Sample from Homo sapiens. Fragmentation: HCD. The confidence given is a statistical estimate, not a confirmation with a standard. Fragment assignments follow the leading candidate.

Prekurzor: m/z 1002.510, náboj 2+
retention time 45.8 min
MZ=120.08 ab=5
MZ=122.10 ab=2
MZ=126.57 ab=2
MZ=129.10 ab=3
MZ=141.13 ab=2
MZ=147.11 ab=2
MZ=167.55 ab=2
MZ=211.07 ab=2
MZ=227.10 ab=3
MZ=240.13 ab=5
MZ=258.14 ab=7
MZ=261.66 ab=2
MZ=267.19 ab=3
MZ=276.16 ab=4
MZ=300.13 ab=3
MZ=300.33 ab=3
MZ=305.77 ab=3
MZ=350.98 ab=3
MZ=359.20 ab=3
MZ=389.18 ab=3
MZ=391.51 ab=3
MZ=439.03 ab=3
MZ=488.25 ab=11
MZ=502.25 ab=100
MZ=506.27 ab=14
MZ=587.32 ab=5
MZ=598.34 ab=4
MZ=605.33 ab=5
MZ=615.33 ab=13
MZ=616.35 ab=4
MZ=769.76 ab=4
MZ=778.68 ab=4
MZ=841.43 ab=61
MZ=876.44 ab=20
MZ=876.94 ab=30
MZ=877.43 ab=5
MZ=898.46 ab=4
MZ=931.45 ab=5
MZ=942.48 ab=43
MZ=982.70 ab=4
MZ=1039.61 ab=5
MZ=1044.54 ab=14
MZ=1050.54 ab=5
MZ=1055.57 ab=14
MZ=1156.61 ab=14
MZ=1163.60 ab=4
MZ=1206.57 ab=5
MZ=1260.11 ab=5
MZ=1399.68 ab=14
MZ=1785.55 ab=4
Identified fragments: 147.11 = y1 +K, 276.16 = y2 +E, 502.25 = y4 +PE, 615.33 = y5 +L, 841.43 = y7 +PE, 942.48 = y8 +T, 1055.57 = y9 +I, 1156.61 = y10 +T, 1399.68 = y12 +DQ, 506.27 = b5, 605.33 = b6 +V, 1163.60 = b11, 129.10 = y1-18, 258.14 = y2-18, 488.25 = b5-18, 587.32 = b6-18, 931.45 = b9-18, 1044.54 = b10-18, 227.10 = PE internal, 359.20 = TSAV internal, 120.08 = immonium F
Peptide call: VFTSAVDQTITPELPEEK
Certainty: 99%
Modifications: none
Chemical formula: C89H142N20O32
Calculated mass: 2003.0099 Da
Cleavages seen: 10 of 17
From protein: Odontogenic ameloblast-associated protein (ODAM, A1E959)